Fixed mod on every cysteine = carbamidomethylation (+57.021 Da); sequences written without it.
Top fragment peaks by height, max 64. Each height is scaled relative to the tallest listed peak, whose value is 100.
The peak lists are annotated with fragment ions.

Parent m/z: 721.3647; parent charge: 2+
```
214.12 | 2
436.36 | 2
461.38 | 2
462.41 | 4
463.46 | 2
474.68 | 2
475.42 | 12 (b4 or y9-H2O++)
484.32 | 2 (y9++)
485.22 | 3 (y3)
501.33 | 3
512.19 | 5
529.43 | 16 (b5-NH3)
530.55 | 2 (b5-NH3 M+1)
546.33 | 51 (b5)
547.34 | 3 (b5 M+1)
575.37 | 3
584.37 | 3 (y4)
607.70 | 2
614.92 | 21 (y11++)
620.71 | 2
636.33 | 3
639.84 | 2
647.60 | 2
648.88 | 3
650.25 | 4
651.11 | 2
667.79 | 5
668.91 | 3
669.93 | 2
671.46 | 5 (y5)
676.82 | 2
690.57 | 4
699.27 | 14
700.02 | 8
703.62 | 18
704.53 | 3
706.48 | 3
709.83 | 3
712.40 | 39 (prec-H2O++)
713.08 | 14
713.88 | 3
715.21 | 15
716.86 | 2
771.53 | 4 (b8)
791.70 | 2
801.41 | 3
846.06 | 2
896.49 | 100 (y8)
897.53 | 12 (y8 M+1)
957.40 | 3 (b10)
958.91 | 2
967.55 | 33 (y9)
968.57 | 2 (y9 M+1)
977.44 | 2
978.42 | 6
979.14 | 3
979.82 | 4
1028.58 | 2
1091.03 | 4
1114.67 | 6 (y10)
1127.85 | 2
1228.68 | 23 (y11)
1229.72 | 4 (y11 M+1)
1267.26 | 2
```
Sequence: NVNFAPGASVFYR [99%]
PTMs: none
Molecular formula: C67H96N18O18
Bonds covered: 7 of 12
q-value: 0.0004
Observed mass: 1440.715 Da

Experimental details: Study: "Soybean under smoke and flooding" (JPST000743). Experimental condition: organism: Glycine max. Cleaved with trypsin. Spectrometer: LTQ Orbitrap. Fragments were measured at unit resolution, so match them within 0.5 m/z.